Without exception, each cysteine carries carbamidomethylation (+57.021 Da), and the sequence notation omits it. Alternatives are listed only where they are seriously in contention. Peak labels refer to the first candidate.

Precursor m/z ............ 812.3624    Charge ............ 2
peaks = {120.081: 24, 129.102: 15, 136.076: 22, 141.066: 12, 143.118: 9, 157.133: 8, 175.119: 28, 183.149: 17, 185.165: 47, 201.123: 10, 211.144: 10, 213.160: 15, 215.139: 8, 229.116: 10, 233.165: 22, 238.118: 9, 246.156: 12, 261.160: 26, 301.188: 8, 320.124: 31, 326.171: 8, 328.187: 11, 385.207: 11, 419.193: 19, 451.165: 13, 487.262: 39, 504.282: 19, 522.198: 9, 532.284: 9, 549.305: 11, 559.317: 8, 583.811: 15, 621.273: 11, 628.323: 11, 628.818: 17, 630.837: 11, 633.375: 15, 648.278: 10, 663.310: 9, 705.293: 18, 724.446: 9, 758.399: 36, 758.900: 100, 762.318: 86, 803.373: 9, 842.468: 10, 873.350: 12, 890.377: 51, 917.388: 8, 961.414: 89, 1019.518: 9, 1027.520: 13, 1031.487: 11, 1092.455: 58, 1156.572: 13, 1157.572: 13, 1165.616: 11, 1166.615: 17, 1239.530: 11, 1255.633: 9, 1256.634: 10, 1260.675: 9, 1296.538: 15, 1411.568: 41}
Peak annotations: y1 at 175.119, y5 at 648.278, y6 at 705.293, y7 at 762.318, y8 at 890.377, y9 at 961.414, y10 at 1092.455, y11 at 1239.530, y12 at 1296.538, y13 at 1411.568, b2 at 213.160, b3 at 328.187, b4 at 385.207, b5 at 532.284, b6 at 663.310, y8-NH3 at 873.350, a2 at 185.165, a5 at 504.282, internal ID-CO at 201.123, internal ID at 229.116, internal DGF at 320.124, internal DGFM at 451.165, Imm-F at 120.081
Peptide call: VIDGFMAQGGCPN[Deamidated]TR
Conf.: very low
Neutral mass: 1622.710 Da

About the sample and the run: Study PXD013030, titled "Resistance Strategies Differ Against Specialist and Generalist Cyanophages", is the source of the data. Experimental condition: organism: Synechococcus; treatment: cyanophage infection. The protein sample was treated with trypsin for digestion. Acquired on Q Exactive with HCD.